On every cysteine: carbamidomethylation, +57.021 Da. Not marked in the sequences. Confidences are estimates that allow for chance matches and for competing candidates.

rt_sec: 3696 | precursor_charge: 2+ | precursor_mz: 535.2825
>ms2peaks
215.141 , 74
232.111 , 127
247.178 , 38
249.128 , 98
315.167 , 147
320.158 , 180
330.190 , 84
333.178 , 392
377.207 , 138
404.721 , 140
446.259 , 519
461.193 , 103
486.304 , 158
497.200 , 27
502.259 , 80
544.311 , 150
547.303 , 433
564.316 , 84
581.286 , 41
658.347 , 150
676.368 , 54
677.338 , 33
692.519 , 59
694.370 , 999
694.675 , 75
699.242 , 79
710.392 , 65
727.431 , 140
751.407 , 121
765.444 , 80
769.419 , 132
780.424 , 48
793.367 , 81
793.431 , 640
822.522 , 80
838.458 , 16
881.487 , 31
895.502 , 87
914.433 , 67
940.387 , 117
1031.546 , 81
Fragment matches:
333.178 y3 +ADK
446.259 y4 +I
547.303 y5 +T
694.370 y6 +F
793.431 y7 +V
315.167 y3-H2O
676.368 y6-H2O
677.338 y6-NH3
249.128 a2
Top candidate: EFVFTIADK (99%)
Modifications: none; Elemental formula: C51H76N10O15; Monoisotopic mass: 1068.5492 Da; Matched intensity: 53%; Bonds covered: 5 of 8; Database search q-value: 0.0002; Precursor neutral mass: 1068.550 Da; Order not fixed by the main ion series: E1-F2, A7-K9

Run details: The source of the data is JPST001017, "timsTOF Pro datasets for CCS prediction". Taxonomy: Escherichia coli. The protein sample was treated with trypsin for digestion. The mass spectrometer used for acquisition was timsTOF Pro.